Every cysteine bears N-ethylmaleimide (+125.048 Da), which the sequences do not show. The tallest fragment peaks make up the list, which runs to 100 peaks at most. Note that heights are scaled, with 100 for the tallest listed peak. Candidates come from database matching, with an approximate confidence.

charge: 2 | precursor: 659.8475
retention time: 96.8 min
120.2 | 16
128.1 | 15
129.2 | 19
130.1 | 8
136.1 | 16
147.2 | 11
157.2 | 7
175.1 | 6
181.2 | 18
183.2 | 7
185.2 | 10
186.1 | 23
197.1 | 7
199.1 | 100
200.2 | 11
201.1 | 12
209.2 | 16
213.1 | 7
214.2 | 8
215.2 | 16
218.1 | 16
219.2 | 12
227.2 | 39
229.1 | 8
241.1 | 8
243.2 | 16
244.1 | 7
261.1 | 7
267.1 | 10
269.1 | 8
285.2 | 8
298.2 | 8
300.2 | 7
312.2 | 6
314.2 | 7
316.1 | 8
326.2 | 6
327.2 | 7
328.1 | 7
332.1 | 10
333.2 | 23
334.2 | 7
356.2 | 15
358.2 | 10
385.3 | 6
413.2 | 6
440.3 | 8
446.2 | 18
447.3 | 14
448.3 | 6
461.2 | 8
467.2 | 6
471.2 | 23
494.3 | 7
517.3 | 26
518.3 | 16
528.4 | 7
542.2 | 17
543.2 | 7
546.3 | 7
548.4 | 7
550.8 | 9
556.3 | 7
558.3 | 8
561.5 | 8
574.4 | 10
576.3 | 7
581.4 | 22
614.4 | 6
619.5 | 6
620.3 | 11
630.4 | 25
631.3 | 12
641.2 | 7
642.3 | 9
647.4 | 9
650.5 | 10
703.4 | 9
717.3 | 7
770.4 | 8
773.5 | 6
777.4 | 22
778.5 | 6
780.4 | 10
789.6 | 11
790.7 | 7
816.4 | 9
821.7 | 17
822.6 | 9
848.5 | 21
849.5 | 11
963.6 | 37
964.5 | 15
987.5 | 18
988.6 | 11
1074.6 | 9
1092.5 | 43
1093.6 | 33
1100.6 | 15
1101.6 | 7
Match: (+42.01)-ALEDAFLAIDAK
Confidence: very likely, 85%
Modifications: acetylation on the N-terminus
Elemental formula: C60H95N13O20
Explained intensity: 46%
Bonds covered: 10 of 11
Protein: Protein phosphatase 1G (PPM1G, O15355)
Protein positions: 93-104
Observed mass: 1317.680 Da
Order not shown by the fragments: A1-L2
Assigned peaks: a2 (199.1), y10 (1092.5), b2 (227.2), y9 (963.6), y10 13C (1093.6), y5 (517.3), y6 (630.4), y3 (333.2), b4 (471.2), y7 (777.4), y8 (848.5), y1-H2O (129.2), y4 (446.2), b5 (542.2), imm F (120.2), y2 (218.1), b2-H2O (209.2), b3 (356.2), y9 13C (964.5), y2-NH3 (201.1), y6 13C (631.3), y8 13C (849.5), y1 (147.2), a3 (328.1), b5 13C (543.2), y7 13C (778.5)

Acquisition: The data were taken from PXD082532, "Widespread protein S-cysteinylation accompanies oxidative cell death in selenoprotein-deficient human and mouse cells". The study's record names Homo sapiens and Mus musculus. Sample details: extract: in-gel tryptic digest. Protein digestion was performed with trypsin. Acquisition: HCD on Orbitrap Fusion Lumos. Fragment tolerance: 0.5 m/z.